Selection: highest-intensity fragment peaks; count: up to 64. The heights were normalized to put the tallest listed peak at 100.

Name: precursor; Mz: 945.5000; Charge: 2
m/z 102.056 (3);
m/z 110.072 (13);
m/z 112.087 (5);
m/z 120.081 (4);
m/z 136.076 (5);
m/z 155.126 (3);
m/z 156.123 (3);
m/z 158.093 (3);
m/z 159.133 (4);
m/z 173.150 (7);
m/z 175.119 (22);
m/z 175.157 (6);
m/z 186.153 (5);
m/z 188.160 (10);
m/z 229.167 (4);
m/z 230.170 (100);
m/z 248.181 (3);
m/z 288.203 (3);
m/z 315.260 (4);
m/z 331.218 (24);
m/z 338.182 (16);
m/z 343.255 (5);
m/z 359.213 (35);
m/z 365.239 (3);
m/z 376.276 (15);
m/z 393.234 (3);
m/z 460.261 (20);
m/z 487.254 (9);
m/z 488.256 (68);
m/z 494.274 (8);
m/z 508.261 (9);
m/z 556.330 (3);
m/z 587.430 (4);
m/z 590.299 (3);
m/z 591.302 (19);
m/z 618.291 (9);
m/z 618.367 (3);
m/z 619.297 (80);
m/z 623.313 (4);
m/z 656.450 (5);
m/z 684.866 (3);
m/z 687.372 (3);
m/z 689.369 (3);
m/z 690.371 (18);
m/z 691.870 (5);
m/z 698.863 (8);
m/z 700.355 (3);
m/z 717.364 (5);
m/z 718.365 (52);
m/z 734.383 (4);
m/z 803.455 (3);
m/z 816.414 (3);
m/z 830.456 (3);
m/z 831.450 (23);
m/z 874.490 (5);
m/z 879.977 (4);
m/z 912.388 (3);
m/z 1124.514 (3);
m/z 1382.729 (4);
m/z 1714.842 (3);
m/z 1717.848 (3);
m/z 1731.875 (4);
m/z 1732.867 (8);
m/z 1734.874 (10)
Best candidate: (tmt)-YDK(tmt)IC(cam)EEAFTR [0.90]
Modifications: a TMT 6/10/11-plex tag on the N-terminus, a TMT 6/10/11-plex tag on K3 and carbamidomethylation on C5; Chemical formula: C78[13C]8H134N18[15N]2O25S; Theoretical neutral mass: 1888.9759 Da; Cleavages seen: 7 of 10; Organism: Mus musculus; Measured neutral mass: 1888.985 Da; Residues whose order the peaks leave open: K3-I4, C5-E6, F9-T10
Matched peaks: intact tag at 230.170 | y1 at 175.119 | b2 at 508.261 | b7^2+ at 698.863 | y4 at 494.274 | Imm-R-NH3 at 112.087 | y9^2+ at 691.870 | Imm-Y at 136.076 | y9 at 1382.729 | y5 at 623.313 | Imm-F at 120.081 | b8^2+ at 734.383 | y1-NH3 at 158.093 | b1 at 393.234 | y7 at 912.388 | a1 at 365.239 | Imm-E at 102.056

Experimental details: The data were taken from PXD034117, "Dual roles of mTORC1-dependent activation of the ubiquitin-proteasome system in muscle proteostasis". The origin of the sample is Mus musculus. The peptides come from proteins digested with trypsin. The data come from Q Exactive HF.